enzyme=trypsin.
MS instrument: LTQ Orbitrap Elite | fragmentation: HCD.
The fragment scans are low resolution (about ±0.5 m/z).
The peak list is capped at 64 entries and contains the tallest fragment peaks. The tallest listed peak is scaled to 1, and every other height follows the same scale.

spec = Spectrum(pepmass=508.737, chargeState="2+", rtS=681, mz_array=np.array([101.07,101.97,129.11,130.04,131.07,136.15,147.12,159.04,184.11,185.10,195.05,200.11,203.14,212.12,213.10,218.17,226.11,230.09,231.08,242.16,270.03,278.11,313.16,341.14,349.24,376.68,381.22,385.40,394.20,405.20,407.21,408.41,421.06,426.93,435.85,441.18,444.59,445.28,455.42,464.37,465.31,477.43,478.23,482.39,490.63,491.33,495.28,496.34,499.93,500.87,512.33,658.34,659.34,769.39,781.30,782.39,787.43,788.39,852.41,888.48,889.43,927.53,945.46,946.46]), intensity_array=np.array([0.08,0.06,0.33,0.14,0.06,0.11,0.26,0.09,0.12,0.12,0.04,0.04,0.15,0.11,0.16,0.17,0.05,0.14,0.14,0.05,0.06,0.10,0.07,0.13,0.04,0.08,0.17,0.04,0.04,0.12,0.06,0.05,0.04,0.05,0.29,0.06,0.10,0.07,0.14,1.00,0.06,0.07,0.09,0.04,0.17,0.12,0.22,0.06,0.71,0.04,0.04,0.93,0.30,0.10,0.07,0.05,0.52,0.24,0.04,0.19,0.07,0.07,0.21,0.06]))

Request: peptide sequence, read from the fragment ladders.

At charge 2+, a precursor m/z of 508.737 gives a neutral mass of 1015.459 Da.

y series, read from the C-terminus, beginning at water plus a proton (19.018):
y1 147.12: +128.10 = K/Q
y2 218.17: +71.05 = A
y3 381.22: +163.05 = Y
y4 495.28: +114.06 = N
y5 658.34: +163.06 = Y
y6 787.43: +129.09 = E
y7 888.48: +101.05 = T
y8 945.46: +56.98 = G
The last y ion falls 71.01 short of MH+, which corresponds to A

b series, reading in from the N-terminus, initial value a proton (1.007):
b ion 129.11: +128.10 = possibly K/Q, or A + G (order not shown)
b ion 230.09: +100.98 = T

The match is AGTEYNYAK (calculated mass 1015.461 Da). The mass differences alone cannot distinguish K from Q.

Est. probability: 99%
Peak annotations: 464.37: y8-18^2; 658.34: y5; 499.93: parent-18^2; 787.43: y6; 129.11: b2; 659.34: y5 iso1; 147.12: y1; 788.39: y6 iso1; 495.28: y4; 945.46: y8; 888.48: y7; 381.22: y3; 218.17: y2; 213.10: b3-17; 230.09: b3; 341.14: b4-18; 212.12: b3-18; 136.15: immonium Y; 769.39: y6-18; 478.23: y4-17; 101.07: a2; 889.43: y7 iso1; 781.30: b7-18; 927.53: y8-18; 946.46: y8 iso1; 496.34: y4 iso1; 394.20: y6^2; 852.41: b8-18; 200.11: y2-18